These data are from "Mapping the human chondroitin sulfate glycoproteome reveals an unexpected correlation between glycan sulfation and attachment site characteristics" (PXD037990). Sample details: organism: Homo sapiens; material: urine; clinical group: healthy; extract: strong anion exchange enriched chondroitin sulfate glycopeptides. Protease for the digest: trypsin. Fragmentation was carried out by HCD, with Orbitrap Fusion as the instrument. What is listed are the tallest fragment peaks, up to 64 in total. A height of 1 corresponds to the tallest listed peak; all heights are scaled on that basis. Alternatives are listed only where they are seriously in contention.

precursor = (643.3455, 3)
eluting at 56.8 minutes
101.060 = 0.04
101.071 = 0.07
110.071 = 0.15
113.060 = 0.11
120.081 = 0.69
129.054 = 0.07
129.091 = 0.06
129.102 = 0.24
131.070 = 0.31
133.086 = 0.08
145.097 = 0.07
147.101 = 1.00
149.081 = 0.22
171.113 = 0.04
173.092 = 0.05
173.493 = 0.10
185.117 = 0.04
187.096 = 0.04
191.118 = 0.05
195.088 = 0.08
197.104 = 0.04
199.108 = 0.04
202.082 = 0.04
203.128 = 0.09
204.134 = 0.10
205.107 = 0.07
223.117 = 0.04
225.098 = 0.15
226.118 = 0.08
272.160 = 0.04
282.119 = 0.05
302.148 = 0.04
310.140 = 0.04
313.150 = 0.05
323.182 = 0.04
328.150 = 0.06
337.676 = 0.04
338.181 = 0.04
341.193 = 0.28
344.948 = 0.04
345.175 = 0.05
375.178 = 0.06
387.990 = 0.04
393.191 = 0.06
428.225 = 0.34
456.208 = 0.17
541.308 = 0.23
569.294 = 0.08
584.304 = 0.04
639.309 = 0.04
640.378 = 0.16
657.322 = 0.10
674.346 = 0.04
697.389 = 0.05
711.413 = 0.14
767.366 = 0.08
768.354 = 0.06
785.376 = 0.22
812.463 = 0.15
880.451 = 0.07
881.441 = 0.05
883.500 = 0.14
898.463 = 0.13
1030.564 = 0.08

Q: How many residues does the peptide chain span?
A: 18 residues long.

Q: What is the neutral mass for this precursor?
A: Using (m/z − 1.00728) × 3, the mass is 1927.015 Da.

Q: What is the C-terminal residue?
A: K, that is, lysine.

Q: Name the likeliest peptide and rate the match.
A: NSKPTEQLFATAVISHGK (prob. 99%)

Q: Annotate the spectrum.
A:
  120.081 imm. F
  428.225 y4
  341.193 y3
  129.102 y1-H2O
  541.308 y5
  785.376 b7
  456.208 internal PTEQ
  640.378 y6
  225.098 internal SH
  812.463 y8
  110.071 imm. H
  711.413 y7
  883.500 y9
  898.463 b8
  204.134 y2
  657.322 b6
  569.294 internal PTEQL
  1030.564 y10
  767.366 b7-H2O
  195.088 internal HG
  880.451 b8-H2O
  101.071 imm. Q
  145.097 internal AT-CO
  328.150 internal PTE
  393.191 b7(2+)
  768.354 b7-NH3
  173.092 internal AT
  881.441 b8-NH3
  282.119 internal SHG
  313.150 b3-NH3
  202.082 b2
  171.113 internal AV
  197.104 internal SH-CO
  639.309 b6-H2O
  310.140 internal PTE-H2O
  338.181 internal ISH
  272.160 internal TAV
  199.108 internal PT
  323.182 y3-H2O